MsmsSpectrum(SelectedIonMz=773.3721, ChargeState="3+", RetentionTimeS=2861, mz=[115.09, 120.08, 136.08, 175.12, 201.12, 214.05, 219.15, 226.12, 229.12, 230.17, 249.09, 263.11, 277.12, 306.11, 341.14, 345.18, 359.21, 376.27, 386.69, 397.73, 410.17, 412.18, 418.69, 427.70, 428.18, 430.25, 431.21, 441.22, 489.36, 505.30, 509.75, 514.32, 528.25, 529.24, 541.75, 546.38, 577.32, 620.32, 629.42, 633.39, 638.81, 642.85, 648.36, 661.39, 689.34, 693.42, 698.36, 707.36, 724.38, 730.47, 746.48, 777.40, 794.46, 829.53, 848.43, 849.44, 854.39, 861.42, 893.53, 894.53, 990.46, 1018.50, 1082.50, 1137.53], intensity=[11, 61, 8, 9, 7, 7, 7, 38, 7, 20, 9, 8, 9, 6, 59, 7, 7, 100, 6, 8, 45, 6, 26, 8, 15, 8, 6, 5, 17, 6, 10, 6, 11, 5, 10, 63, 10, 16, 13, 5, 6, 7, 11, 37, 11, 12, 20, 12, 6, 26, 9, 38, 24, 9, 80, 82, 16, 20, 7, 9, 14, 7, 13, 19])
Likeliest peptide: (+229.16)-GAFDSM(+15.99)LDVFEYGLSHER (99%)
Mods: a TMT 6/10/11-plex tag on the N-terminus and oxidation on M6 | Chemical formula: C100[13C]4H153N24[15N]O33S | Theoretical neutral mass: 2317.0888 Da | Error: +2.4 ppm | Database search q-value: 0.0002 | Species: Oceanidesulfovibrio marinus | Precursor neutral mass: 2317.094 Da | Residues the ladder does not order: G1-F3, L7-D8, G13-L14, H16-E17
Marked peaks: 120.08 Imm-F, 136.08 Imm-Y, 175.12 y1, 230.17 tag ion, 431.21 y7++, 441.22 y3, 505.30 b3, 528.25 y4, 620.32 b4, 689.34 b5-H2O, 698.36 y6, 707.36 b5, 854.39 b6, 861.42 y7, 990.46 y8, 1018.50 b8-CH4SO, 1082.50 b8, 1137.53 y9
Probable second peptide in the scan: (+229.16)-EAFAEAPQDSFVTM(+15.99)GIK(+229.16), charge 3, m/z 772.41; its peaks: 376.27 y1, 430.25 b2, 489.36 y2, 546.38 y3, 577.32 b3, 648.36 b4, 693.42 y4, 777.40 b5, 794.46 y5, 848.43 b6, 893.53 y6

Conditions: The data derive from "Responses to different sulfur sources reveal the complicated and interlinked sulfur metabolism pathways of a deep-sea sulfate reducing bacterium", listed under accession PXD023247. The sample analysed here came from Oceanidesulfovibrio marinus. Experimental condition: run type: fraction series; strain: CS1; material: cells. Digestion of the proteins employed trypsin. For these measurements the instrument was Q Exactive Plus and fragmentation was done by HCD.